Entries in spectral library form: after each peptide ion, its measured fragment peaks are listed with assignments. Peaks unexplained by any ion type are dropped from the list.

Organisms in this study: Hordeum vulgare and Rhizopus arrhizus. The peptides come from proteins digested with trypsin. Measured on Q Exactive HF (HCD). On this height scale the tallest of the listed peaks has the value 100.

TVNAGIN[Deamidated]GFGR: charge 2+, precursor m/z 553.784
86.10 68 imm. L/I
87.06 11 imm. N
112.09 9 imm. R-NH3
120.08 12 imm. F
158.09 11 y1-NH3
173.13 100 a2
175.12 17 y1
201.12 21 b2
436.23 32 y4
551.26 19 y5
721.36 27 y7
792.41 16 y8
906.43 14 y9
Assignment confidence: firm, 99%

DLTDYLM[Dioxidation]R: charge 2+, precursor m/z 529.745
74.06 10 imm. T
86.10 75 imm. L/I
88.04 7 a1
136.08 14 imm. Y
175.12 11 y1
201.12 100 a2
229.12 11 b2
338.15 6 y2
451.24 7 y3
614.30 37 y4
729.32 13 y5
830.38 25 y6
Assignment confidence: good, 90%